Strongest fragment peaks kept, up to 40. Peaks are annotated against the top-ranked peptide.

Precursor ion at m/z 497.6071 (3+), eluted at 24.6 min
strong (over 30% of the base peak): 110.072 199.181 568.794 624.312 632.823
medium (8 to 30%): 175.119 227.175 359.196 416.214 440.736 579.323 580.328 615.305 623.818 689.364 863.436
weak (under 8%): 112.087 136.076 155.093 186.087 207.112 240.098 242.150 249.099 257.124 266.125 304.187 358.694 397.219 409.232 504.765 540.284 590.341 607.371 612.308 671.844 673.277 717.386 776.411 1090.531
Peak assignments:
632.823 y11²⁺
568.794 y10²⁺
199.181 a2
624.312 y11-NH3²⁺
689.364 y12²⁺
623.818 y11-H2O²⁺
175.119 y1
227.175 b2
440.736 y7²⁺
863.436 y7-NH3
257.124 int(QGA)
540.284 y9²⁺
776.411 y6-NH3
504.765 y8²⁺
590.341 y4-NH3
112.087 R-NH3 immonium
186.087 int(QG)
397.219 y6²⁺
242.150 int(IQ)
304.187 y4²⁺
607.371 y4
136.076 Y immonium
Leading candidate: IIQGAQSGEYLRR
How sure: secure, 99%
Modifications: none
Chemical formula: C64H107N21O20
Precursor mass error: -0.4 ppm
Bond coverage: 9 of 12
Protein's organism: Frankia alni
Order not fixed by the main ion series: G8-E9, Y10-R12

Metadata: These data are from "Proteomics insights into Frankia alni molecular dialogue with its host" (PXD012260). Organism(s): Frankia alni ACN14a. Digestion enzyme: trypsin. The mass spectrometer used for acquisition was Q Exactive.